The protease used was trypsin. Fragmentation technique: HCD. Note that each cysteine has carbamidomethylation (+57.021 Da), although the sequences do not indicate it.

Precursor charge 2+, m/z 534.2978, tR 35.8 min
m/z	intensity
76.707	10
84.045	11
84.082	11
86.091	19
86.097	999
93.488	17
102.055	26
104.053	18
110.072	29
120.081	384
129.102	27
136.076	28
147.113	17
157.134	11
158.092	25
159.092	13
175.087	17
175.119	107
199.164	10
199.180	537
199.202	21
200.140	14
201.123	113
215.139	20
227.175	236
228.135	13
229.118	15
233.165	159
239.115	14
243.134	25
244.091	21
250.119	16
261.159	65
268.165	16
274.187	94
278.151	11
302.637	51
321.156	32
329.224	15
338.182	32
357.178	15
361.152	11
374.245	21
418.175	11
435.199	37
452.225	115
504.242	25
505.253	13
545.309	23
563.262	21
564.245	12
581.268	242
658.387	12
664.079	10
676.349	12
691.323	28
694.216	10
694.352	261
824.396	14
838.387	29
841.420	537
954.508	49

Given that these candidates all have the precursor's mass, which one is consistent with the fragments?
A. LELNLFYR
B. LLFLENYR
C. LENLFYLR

(B)

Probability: 99%
What each peak is:
| m/z | ion |
|---|---|
| 175.119 | y1 |
| 338.182 | y2 |
| 452.225 | y3 |
| 581.268 | y4 |
| 694.352 | y5 |
| 841.420 | y6 |
| 954.508 | y7 |
| 227.175 | b2 |
| 374.245 | b3 |
| 158.092 | y1-17 |
| 321.156 | y2-17 |
| 435.199 | y3-17 |
| 563.262 | y4-18 |
| 564.245 | y4-17 |
| 824.396 | y6-17 |
| 199.180 | a2 |
| 215.139 | internal LE-28 |
| 233.165 | internal LF-28 |
| 243.134 | internal LE |
| 244.091 | internal EN |
| 261.159 | internal LF |
| 357.178 | internal LEN |
| 504.242 | internal FLEN |
| 84.045 | E-18 immonium |
| 86.097 | L/I immonium |
| 102.055 | E immonium |
| 120.081 | F immonium |
| 136.076 | Y immonium |